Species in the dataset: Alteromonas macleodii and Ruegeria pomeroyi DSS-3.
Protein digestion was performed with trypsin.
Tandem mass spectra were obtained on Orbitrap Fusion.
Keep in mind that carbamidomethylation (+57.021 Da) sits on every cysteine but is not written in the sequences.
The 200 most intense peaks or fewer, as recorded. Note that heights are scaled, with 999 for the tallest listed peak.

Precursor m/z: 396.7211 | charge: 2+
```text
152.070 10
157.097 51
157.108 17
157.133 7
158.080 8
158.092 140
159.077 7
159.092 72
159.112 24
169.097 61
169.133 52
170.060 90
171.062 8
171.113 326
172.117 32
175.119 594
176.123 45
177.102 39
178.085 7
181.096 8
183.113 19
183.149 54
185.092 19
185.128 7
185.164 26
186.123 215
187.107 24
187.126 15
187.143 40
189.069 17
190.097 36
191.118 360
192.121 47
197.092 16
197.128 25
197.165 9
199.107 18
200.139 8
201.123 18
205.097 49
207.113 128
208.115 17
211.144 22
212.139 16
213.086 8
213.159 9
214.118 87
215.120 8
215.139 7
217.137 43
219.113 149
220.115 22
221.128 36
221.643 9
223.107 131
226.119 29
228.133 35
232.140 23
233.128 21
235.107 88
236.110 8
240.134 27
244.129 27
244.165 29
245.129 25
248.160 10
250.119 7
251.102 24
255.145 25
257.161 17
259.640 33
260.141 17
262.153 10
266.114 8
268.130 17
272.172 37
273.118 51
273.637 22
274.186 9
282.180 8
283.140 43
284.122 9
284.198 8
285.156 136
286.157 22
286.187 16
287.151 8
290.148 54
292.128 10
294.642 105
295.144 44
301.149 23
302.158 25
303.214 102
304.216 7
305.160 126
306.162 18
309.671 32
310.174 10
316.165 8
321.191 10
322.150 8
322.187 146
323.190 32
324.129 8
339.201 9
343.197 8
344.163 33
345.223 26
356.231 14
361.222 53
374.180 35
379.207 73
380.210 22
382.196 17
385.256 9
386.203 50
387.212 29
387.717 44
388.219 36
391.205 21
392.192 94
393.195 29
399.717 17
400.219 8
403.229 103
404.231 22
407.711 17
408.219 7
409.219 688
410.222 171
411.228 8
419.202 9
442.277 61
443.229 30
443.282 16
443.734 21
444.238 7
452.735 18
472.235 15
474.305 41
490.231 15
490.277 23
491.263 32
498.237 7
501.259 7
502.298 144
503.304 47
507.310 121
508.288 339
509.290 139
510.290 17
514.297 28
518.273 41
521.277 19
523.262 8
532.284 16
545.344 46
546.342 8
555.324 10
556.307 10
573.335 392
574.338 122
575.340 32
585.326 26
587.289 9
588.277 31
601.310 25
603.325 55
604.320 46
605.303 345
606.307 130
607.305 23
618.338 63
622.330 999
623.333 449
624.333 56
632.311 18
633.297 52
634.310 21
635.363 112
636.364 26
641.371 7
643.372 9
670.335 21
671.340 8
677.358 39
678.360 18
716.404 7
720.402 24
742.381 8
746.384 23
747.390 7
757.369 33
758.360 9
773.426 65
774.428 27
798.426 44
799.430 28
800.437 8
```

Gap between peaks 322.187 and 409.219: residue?
The match is serine (S): gap 87.032, residue mass 87.032.

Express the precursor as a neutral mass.
With 1.00728 as the proton mass, (m/z − 1.00728) × 2 = 791.428 Da.

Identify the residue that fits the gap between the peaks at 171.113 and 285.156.
Spacing 114.043 -> asparagine (N), residue mass 114.043.

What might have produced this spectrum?
GLNVSFR
How sure: 99%

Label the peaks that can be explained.
y5: 622.330
y3: 409.219
y1: 175.119
y5 M+1: 623.333
y5-NH3: 605.303
y4: 508.288
b2: 171.113
int. NV-CO: 186.123
y3 M+1: 410.222
y2: 322.187
y1-NH3: 158.092
y4 M+1: 509.290
b3: 285.156
y5-NH3 M+1: 606.307
int. SF-CO: 207.113
y2-NH3: 305.160
y3-NH3: 392.192
int. SF: 235.107
int. NV: 214.118
int. VS-H2O: 169.097
y5 M+2: 624.333
y5-H2O: 604.320
y1 M+1: 176.123
parent-H2O 2+: 387.717
int. NVS-H2O: 283.140
parent-H2O 2+ M+1: 388.219
int. LN: 228.133
y4-NH3: 491.263
y2 M+1: 323.190
b2 M+1: 172.117
y3-NH3 M+1: 393.195
int. VS: 187.107
int. VS-CO: 159.112
y5-NH3 M+2: 607.305
y4-H2O: 490.277
int. NVS: 301.149
b3 M+1: 286.157
y3-H2O: 391.205
y2-NH3 M+1: 306.162
b3-NH3: 268.130
a3: 257.161
int. SF-CO M+1: 208.115
y1-H2O: 157.108
y4 M+2: 510.290
int. NV-CO M+1: 187.126
int. NV M+1: 215.120
y3 M+2: 411.228
int. LN-CO: 200.139
int. SF M+1: 236.110
Probable second peptide in the scan: AFAVLDR [z=2] - b2 219.113, b3 290.148, y3 403.229, b5 502.298, y5 573.335, y6 720.402